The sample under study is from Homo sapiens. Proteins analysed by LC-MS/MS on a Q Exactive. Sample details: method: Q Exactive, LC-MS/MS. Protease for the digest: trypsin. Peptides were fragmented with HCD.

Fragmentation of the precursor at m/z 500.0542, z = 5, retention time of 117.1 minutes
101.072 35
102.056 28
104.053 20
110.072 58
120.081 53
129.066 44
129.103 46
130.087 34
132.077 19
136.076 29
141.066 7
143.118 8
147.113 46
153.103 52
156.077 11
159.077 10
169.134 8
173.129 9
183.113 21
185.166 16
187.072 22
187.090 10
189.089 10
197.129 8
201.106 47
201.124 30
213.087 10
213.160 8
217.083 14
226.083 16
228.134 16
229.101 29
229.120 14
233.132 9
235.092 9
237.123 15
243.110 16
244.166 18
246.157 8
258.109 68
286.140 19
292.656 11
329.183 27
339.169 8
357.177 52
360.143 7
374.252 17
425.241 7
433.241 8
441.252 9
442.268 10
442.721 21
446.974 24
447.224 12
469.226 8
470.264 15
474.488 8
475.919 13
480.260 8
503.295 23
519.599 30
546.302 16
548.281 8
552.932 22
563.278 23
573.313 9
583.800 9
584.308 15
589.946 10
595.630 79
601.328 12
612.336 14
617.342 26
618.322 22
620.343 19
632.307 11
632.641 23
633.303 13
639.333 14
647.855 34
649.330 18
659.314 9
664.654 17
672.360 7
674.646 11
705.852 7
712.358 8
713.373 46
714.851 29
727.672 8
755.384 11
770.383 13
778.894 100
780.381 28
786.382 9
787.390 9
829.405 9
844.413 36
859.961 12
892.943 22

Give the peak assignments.
147.113: y_1 +K | 374.252: y_3 +AR | 503.295: y_4 +E | 618.322: y_5 +D | 755.384: y_6 +H | 612.336: y_10++ | 647.855: y_11++ +A | 713.373: y_12++ +M | 475.919: y_12+++ | 778.894: y_13++ +M | 519.599: y_13+++ | 844.413: y_14++ +M | 563.278: y_14+++ | 892.943: y_15++ +P | 595.630: y_15+++ | 129.066: b_2 +AG | 258.109: b_3 +E | 357.177: b_4 +V | 470.264: b_5 +I | 584.308: b_6 +N | 712.358: b_7 +Q | 129.103: y_1-H2O | 130.087: y_1-NH3 | 770.383: y_13-NH3++ | 339.169: b_4-H2O | 101.072: a_2 | 329.183: a_4 | 442.268: a_5 | 159.077: int. GE-CO | 185.166: int. VI-CO | 187.072: int. GE | 201.106: int. PM-CO | 201.124: int. EV-CO | 213.160: int. VI | 228.134: int. IN | 229.101: int. PM | 229.120: int. EV | 243.110: int. NQ | 286.140: int. GEV | 360.143: int. PMM | 102.056: Imm-E | 104.053: Imm-M | 110.072: Imm-H

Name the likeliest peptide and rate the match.
AGEVINQPMMMAARQLHDEARK
Conf.: 0.99

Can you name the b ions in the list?
b2, b3, b4, b5, b6 and b7.

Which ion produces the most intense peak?
The peak at m/z 778.894 is assigned to y_13++, which represents the last 13 residues (MMAARQLHDEARK), charge 2+.

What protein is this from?
Vinculin (VCL, P18206), residues 890 to 911.

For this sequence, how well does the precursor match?
Against the calculated m/z of 500.0512, the error is +6.0 ppm.